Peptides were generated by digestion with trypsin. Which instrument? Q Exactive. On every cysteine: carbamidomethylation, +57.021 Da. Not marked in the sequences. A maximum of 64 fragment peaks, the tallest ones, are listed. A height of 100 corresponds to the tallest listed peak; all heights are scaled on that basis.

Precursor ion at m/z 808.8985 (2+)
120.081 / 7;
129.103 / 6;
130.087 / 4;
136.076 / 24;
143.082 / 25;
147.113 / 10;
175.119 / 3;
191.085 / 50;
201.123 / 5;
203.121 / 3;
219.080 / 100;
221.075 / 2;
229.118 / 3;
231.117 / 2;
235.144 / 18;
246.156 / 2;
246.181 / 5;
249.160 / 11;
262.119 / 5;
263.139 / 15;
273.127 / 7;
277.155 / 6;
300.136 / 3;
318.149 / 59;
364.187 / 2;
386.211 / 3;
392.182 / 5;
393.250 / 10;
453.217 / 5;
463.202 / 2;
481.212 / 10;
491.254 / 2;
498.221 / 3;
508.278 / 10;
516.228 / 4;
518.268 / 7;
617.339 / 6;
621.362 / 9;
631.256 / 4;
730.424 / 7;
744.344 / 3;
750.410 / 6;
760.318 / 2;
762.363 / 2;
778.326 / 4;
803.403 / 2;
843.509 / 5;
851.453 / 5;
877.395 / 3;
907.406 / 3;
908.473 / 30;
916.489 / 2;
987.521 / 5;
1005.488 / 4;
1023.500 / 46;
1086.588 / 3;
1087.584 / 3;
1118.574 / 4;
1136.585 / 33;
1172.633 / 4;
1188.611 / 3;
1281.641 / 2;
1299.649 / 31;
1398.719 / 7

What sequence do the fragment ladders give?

Precursor: m/z 808.8985; charge: 2+; neutral mass: 1615.782 Da.

In the y series, reading runs from the C-terminus and begins at water plus a proton (19.018):
y1 147.113: +128.095 = K
y2 246.181: +99.068 = V
y3 393.250: +147.069 = F
y4 508.278: +115.028 = D
y5 621.362: +113.084 = L/I
y6 750.410: +129.048 = E
y7 851.453: +101.043 = T
y8 908.473: +57.020 = G
y9 1023.500: +115.027 = D
y10 1136.585: +113.085 = L/I
y11 1299.649: +163.064 = Y
y12 1398.719: +99.070 = V
Delta (MH+ - last y): 218.07 = possibly A + M(+15.99), or M + S (order not shown)

The b-ion series, read from the N-terminus, with a start of 1.007 (one proton):
b2 219.080: +218.073 = possibly A + M(+15.99), or M + S (order not shown)
b3 318.149: +99.069 = V
b4 481.212: +163.063 = Y

From these steps alone: [gap 218.073]VYLDGTELDFVK. Read L as L or I.

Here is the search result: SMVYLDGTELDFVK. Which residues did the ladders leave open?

SM accounts for the 218.073 gap (calc. 218.073).
Whole peptide: calculated 1615.780 Da, measured 1615.782.

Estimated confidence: high
Assigned peaks:
F immonium 120.081
y1-H2O 129.103
y1-NH3 130.087
Y immonium 136.076
y1 147.113
a2 191.085
int. LD-CO 201.123
int. MV-CO 203.121
b2 219.080
int. LD 229.118
int. MV 231.117
int. VY-CO 235.144
y2 246.181
int. YL-CO 249.160
int. VY 263.139
int. YL 277.155
b3-H2O 300.136
b3 318.149
int. YLD 392.182
y3 393.250
a4 453.217
b4-H2O 463.202
b4 481.212
y4-NH3 491.254
y4 508.278
y5 621.362
y6 750.410
y7 851.453
y8 908.473
y9-H2O 1005.488
y9 1023.500
y10-H2O 1118.574
y10 1136.585
y11-H2O 1281.641
y11 1299.649
y12 1398.719